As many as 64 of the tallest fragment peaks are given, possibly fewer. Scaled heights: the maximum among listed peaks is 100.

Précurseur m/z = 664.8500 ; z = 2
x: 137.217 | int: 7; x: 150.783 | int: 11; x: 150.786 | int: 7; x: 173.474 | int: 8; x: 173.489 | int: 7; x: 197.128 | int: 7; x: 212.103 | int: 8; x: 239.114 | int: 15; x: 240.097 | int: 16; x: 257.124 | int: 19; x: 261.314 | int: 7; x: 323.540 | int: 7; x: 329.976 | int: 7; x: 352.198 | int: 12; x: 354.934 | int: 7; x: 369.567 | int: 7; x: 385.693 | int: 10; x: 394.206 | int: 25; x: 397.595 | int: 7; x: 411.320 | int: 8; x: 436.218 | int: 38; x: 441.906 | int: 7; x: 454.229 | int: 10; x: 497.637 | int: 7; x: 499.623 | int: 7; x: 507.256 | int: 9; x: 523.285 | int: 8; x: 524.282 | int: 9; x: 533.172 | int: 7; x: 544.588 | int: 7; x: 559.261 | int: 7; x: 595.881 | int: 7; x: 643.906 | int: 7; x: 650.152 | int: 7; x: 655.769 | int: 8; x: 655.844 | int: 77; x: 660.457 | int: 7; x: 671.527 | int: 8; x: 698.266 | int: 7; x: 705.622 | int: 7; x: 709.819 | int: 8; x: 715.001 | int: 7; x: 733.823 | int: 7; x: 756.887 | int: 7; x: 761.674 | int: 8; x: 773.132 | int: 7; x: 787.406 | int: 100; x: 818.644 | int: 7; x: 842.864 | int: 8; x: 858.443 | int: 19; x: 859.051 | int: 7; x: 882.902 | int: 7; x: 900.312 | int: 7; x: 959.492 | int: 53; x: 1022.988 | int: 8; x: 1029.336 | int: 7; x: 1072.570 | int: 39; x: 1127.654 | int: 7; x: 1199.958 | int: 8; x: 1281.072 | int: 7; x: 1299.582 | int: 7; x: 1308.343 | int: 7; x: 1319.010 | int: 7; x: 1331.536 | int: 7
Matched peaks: y8+ (787.406), y8++ (394.206), y9+ +A (858.443), y10+ +T (959.492), y11+ +I (1072.570), b2+ +QQ (257.124), y8-NH3++ (385.693), b2-H2O+ (239.114), b2-NH3+ (240.097), b3-H2O+ (352.198), b4-NH3+ (454.229), b5-H2O+ (524.282), precursor-H2O++ (655.844)
Peptide: QQITAPQAASASR
Probability: 0.90
Mods: none; Formula: C54H93N19O20; Theoretical neutral mass: 1327.6844 Da; Share of listed intensity explained: 50%; Observed mass: 1327.685 Da; Order not fixed by the main ion series: P6-R13

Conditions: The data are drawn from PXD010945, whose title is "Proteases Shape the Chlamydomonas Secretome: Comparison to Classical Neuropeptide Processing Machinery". Species sampled: Chlamydomonas reinhardtii. Conditions of this sample: material: soluble secretome of mating gametes; extract: SDS-PAGE gel slice, tryptic digest. Digestion was done with trypsin. Instrument for these spectra: Orbitrap Fusion.